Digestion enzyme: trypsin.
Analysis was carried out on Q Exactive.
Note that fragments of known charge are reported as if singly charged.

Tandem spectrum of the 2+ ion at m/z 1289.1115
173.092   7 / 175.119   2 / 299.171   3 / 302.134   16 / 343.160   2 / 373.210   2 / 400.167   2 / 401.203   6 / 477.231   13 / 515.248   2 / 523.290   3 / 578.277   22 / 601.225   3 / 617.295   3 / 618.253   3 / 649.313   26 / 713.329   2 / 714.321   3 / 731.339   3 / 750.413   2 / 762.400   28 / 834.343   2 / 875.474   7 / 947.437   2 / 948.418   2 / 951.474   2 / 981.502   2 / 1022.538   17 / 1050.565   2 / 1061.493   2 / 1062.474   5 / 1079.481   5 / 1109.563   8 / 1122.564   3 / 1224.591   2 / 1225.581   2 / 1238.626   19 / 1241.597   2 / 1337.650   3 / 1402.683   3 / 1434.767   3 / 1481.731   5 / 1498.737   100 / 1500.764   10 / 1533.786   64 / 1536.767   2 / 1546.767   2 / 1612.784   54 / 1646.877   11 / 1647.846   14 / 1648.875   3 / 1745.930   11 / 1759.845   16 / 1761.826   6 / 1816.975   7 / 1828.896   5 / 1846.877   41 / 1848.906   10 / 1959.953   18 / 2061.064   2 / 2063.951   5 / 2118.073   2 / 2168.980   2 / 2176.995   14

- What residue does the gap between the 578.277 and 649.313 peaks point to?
  Observed 71.036, residue mass 71.037, matched to alanine (A).

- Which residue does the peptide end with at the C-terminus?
  Residue: lysine (K).

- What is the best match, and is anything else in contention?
  TAEVNCLSFNPYSEFILATGSADK, probability 0.99

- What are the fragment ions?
  173.092 = b2 | 302.134 = b3 | 343.160 = int(EVN) | 373.210 = a4 | 401.203 = b4 | 477.231 = y5 | 515.248 = b5 | 578.277 = y6 | 601.225 = b6-NH3 | 618.253 = b6 | 649.313 = y7 | 713.329 = b7-H2O | 714.321 = b7-NH3 | 731.339 = b7 | 762.400 = y8 | 875.474 = y9 | 947.437 = b9-H2O | 948.418 = b9-NH3 | 1022.538 = y10 | 1079.481 = b10 | 1238.626 = y12 | 1481.731 = y14-NH3 | 1498.737 = y14 | 1612.784 = y15 | 1759.845 = y16 | 1828.896 = y17-H2O | 1846.877 = y17 | 1959.953 = y18 | 2176.995 = y20

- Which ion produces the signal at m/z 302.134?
  The ion b3 accounts for m/z 302.134: the first 3 residues (TAE), charge 1+.

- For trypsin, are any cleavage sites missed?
  No site was missed.

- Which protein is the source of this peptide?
  Histone-binding protein RBBP4 (RBBP4, Q09028), residues 273 to 296 (other genes whose proteins hold it: 1).

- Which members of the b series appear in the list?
  b2, b3, b4, b5, b6, b7 and b10.